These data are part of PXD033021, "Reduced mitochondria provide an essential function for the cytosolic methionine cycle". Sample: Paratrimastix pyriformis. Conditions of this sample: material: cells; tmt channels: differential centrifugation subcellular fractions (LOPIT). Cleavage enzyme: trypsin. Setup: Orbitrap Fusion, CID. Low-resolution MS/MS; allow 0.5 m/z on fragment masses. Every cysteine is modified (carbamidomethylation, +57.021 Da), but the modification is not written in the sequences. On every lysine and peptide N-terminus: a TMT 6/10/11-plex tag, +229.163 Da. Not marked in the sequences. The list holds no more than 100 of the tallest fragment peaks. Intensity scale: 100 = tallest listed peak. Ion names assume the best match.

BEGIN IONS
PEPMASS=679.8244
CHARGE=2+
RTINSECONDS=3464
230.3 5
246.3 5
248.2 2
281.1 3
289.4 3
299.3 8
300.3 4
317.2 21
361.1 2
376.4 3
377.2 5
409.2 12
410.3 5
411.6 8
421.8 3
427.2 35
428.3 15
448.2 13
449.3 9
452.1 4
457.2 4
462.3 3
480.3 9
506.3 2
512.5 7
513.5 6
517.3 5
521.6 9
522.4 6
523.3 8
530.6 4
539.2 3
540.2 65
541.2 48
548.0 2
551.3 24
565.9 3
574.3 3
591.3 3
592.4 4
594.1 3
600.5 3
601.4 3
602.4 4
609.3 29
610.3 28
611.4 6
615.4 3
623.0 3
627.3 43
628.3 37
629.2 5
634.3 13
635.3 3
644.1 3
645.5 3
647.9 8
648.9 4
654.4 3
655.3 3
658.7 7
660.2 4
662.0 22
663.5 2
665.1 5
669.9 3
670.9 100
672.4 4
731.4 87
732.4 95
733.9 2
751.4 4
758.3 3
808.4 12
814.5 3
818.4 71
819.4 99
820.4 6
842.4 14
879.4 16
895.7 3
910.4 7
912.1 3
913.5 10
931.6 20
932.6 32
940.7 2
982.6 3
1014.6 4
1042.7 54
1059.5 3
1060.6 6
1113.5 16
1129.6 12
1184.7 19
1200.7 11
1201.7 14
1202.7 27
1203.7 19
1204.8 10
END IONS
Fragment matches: precursor-H2O^2 670.9, y(9) 1042.7, b(3) 551.3, y(3) or b(1) 317.2, b(9) 1184.7, y(8) 879.4, b(8) 1113.5, b(5) 842.4, y(7) 808.4, b(6) 913.5, b(2) 480.3, y(3)-H2O 299.3, a(3) 523.3, y(5) 517.3, y(2) 246.3, a(1) 289.4, a(4) 654.4, b(2)-H2O 462.3
Candidate peptides:
1) SYAMCAEAAR 0.99
Molecular formula: C53[13C]4H92N15[15N]O18S2
Theoretical neutral mass: 1357.6321 Da
Precursor mass error: +1.5 ppm
Explained intensity: 23%
Bond coverage: 7 of 9
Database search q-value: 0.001
Protein match: Tetratricopeptide repeat protein (PAPYR_4070, A0ABQ8UPM0)
Residues: 4-13